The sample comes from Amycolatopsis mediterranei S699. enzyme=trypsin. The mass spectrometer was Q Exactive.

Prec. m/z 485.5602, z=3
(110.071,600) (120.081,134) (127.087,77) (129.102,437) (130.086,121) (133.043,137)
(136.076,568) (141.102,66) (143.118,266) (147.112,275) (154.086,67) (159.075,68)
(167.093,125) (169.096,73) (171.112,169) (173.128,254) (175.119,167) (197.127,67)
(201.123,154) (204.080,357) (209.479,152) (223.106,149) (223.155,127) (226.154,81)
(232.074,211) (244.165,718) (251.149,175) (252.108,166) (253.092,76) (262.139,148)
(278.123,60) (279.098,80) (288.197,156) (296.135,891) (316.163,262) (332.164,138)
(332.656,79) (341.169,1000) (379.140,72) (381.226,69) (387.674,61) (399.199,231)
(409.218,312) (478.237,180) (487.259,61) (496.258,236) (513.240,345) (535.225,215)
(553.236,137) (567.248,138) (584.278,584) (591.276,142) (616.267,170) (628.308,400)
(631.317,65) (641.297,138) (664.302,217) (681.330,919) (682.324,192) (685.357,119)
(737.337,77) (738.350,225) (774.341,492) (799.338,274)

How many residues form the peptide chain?
The peptide has 13 residues.

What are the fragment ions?
147.112 y1 +K, 262.139 y2 +D, 399.199 y3 +H, 513.240 y4 +N, 584.278 y5 +A, 681.330 y6 +P, 341.169 y6^2, 159.075 b2 +TG, 296.135 b3 +H, 409.218 b4 +I, 774.341 b7 +SYD, 387.674 b7^2, 129.102 y1-H2O, 130.086 y1-NH3, 567.248 y5-NH3, 664.302 y6-NH3, 332.164 y6-H2O^2, 332.656 y6-NH3^2, 278.123 b3-H2O, 478.237 b5-H2O, 641.297 b6-H2O, 381.226 a4, 141.102 PA-CO internal, 169.096 PA internal, 173.128 IS-CO internal, 201.123 IS internal, 223.155 HI-CO internal, 251.149 HI internal, 252.108 NH internal, 253.092 HD internal, 279.098 YD internal, 535.225 PANHD internal, 110.071 Imm-H, 136.076 Imm-Y

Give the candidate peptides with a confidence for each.
TGHISYDPANHDK
Chance of being right: 99%

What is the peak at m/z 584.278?
At m/z 584.278: y5, corresponding to the last 5 residues (ANHDK), charge 1+.

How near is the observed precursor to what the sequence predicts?
Theoretical m/z = 485.5601, thus error = +0.1 ppm.

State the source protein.
2-oxoglutarate ferredoxin oxidoreductase subunit alpha (RAM_02775, A0A9R0NR10), residues 494 to 506.